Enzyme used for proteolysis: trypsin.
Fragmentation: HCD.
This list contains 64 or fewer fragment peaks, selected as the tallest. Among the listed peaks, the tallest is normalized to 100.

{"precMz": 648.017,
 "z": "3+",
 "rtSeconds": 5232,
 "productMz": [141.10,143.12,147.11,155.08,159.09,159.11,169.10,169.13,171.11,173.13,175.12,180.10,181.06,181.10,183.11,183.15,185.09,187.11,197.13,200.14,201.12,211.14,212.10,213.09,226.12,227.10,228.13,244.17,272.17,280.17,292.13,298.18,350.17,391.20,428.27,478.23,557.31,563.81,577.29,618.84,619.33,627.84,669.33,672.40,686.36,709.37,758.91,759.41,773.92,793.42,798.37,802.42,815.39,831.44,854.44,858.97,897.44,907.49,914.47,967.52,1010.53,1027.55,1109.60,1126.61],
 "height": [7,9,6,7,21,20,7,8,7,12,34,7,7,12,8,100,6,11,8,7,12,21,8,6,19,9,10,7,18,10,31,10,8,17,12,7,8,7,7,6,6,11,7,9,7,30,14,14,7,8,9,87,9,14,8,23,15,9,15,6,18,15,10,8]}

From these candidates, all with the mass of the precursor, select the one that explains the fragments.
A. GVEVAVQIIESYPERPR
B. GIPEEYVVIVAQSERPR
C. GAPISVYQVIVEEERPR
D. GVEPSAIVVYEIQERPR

GAPISVYQVIVEEERPR, candidate C. Per candidate, the matched b and y ions number 4 for A, 5 for B, 17 for C and 4 for D.

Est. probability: 0.99
Ion assignments: 175.12 is y1, 272.17 is y2, 428.27 is y3, 557.31 is y4, 686.36 is y5, 815.39 is y6, 914.47 is y7, 1027.55 is y8, 1126.61 is y9, 563.81 is y9++, 627.84 is y10++, 709.37 is y11++, 758.91 is y12++, 802.42 is y13++, 858.97 is y14++, 907.49 is y15++, 226.12 is b3, 669.33 is y5-NH3, 798.37 is y6-NH3, 897.44 is y7-NH3, 1010.53 is y8-NH3, 1109.60 is y9-NH3, 618.84 is y10-H2O++, 619.33 is y10-NH3++, 793.42 is y13-H2O++, 141.10 is internal AP-CO, 159.11 is internal SV-CO, 169.10 is internal AP, 173.13 is internal IS-CO, 183.11 is internal IS-H2O, 183.15 is internal PI-CO, 187.11 is internal SV, 200.14 is internal QV-CO, 201.12 is internal IS, 211.14 is internal PI, 228.13 is internal QV, 280.17 is internal PIS-H2O, 292.13 is internal YQ, 298.18 is internal PIS, 350.17 is internal SVY, 391.20 is internal VYQ, 478.23 is internal SVYQ, 759.41 is y12++ iso1